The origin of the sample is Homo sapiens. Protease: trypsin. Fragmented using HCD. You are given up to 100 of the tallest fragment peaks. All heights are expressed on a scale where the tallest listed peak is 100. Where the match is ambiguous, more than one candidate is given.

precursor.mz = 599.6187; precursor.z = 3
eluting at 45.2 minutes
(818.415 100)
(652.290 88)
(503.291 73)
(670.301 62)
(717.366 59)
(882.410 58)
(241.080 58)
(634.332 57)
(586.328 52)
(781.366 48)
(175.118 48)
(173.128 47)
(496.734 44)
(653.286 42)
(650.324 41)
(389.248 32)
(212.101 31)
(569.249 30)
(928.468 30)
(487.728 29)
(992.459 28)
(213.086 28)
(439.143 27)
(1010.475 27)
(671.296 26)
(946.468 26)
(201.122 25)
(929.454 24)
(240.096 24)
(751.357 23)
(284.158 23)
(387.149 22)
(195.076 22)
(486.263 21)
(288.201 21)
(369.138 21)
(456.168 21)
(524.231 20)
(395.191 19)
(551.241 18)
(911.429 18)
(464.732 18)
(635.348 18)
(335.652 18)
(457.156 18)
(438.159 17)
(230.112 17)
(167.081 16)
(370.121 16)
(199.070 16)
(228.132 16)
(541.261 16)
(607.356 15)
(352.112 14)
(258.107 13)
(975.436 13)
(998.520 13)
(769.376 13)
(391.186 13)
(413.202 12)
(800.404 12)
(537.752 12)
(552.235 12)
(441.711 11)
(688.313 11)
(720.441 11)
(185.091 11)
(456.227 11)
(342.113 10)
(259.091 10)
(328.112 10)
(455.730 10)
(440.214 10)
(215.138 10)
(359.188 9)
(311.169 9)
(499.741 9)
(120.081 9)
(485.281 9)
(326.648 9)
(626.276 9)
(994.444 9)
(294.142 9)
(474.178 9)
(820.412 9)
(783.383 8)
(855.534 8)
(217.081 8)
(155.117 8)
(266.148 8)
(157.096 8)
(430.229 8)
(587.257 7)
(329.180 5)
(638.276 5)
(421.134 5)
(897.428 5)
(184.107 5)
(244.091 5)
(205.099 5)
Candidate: QEESITVQTM(ox)MNTLR (0.50); QEESITVQTMM(ox)NTLR (0.45)
Species: Homo sapiens
Matched peaks for the leading candidate: 175.118 is y1, 288.201 is y2, 389.248 is y3, 503.291 is y4, 634.332 is y5, 781.366 is y6, 391.186 is y6++, 882.410 is y7, 441.711 is y7++, 1010.475 is y8, 258.107 is b2, 387.149 is b3, 474.178 is b4, 688.313 is b6, 485.281 is y4-H2O, 486.263 is y4-NH3, 717.366 is y6-CH4SO, 359.188 is y6-CH4SO++, 818.415 is y7-CH4SO, 946.468 is y8-CH4SO, 992.459 is y8-H2O, 496.734 is y8-H2O++, 240.096 is b2-H2O, 241.080 is b2-NH3, 369.138 is b3-H2O, 370.121 is b3-NH3, 456.168 is b4-H2O, 457.156 is b4-NH3, 569.249 is b5-H2O, 670.301 is b6-H2O, 769.376 is b7-H2O, 897.428 is b8-H2O, 230.112 is a2, 173.128 is internal SI-CO, 199.070 is internal ES-H2O, 201.122 is internal SI, 215.138 is internal IT, 217.081 is internal ES, 228.132 is internal VQ, 259.091 is internal EE, 311.169 is internal TVQ-H2O, 329.180 is internal TVQ, 430.229 is internal TVQT